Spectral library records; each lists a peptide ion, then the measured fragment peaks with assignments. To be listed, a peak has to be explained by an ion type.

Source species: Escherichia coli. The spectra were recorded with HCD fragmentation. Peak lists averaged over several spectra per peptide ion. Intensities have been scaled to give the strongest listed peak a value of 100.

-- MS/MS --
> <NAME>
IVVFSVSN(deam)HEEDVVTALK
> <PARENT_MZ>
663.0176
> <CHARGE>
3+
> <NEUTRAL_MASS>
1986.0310
"m/e","rel_int","ion"
"147.113","25","y1"
"171.149","8","int. VV-28"
"185.165","100","a2"
"199.144","6","int. VV"
"213.159","90","b2"
"219.149","23","int. VF-28"
"235.108","9","int. FS"
"247.143","12","int. VF"
"260.196","12","y2"
"312.229","11","b3"
"331.233","12","y3"
"432.280","15","y4"
"531.354","7","y5"
"874.492","6","y8"
"1003.521","11","y9"
"1255.608","7","y11"
"1342.644","13","y12"
Confidence: confident, 99%

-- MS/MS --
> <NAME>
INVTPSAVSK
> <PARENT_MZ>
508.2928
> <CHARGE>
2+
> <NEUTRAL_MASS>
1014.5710
"m/e","rel_int","ion"
"72.081","24","immonium V"
"74.061","6","immonium T"
"84.081","18","immonium K-17"
"86.097","100","immonium L/I"
"87.056","5","immonium N"
"129.102","14","y1-18"
"130.086","7","y1-17"
"147.113","10","y1"
"200.139","7","a2"
"211.108","9","b2-17"
"228.134","43","b2"
"234.145","5","y2"
"256.129","6","int. PSA"
"315.166","4","int. NVT"
"327.203","10","b3"
"355.197","7","int. PSAV"
"411.223","4","b4-17"
"588.335","32","y6"
"689.383","14","y7"
"788.451","7","y8"
Confidence: confident, 99%

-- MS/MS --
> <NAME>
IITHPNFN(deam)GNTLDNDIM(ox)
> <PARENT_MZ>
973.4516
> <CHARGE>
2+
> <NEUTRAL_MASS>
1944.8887
"m/e","rel_int","ion"
"166.053","100","y1"
"199.180","21","a2"
"211.119","13","int. TH-28"
"212.103","24","int. PN"
"216.098","7","int. NT"
"227.175","11","b2"
"235.119","6","int. HP"
"239.114","18","int. TH"
"279.137","45","y2"
"311.171","11","int. NTL-18"
"329.181","6","int. NTL"
"345.104","32","int. DND"
"359.170","11","int. PNF"
"437.287","17","a4"
"447.273","8","b4-18"
"465.281","23","b4"
"474.198","14","int. PNFN(deam)"
"596.791","10","b11-18^2"
"597.283","9","b11-17^2"
"605.794","11","b11^2"
"676.378","12","b6"
"795.446","9","a7"
"823.443","14","b7"
"938.471","16","b8"
"995.492","9","b9"
"1109.533","16","b10"
"1192.574","13","b11-18"
"1210.581","15","b11"
"1323.670","7","b12"
"1438.693","9","b13"
"1667.766","12","b15"
Confidence: confident, 99%

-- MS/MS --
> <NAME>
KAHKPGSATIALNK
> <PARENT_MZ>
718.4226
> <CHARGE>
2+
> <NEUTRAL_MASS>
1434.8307
"m/e","rel_int","ion"
"110.072","38","immonium H"
"129.102","58","y1-18"
"147.113","12","y1"
"200.139","12","b2"
"209.104","23","int. AH"
"244.129","9","y2-17"
"261.155","32","y2"
"266.161","71","int. HK"
"319.187","27","b3-18"
"337.198","58","b3"
"374.240","12","y3"
"445.276","14","y4"
"465.293","49","b4"
"971.551","100","y10"
"1062.595","9","b11"
"1099.636","14","y11"
"1175.681","12","b12"
Confidence: confident, 99%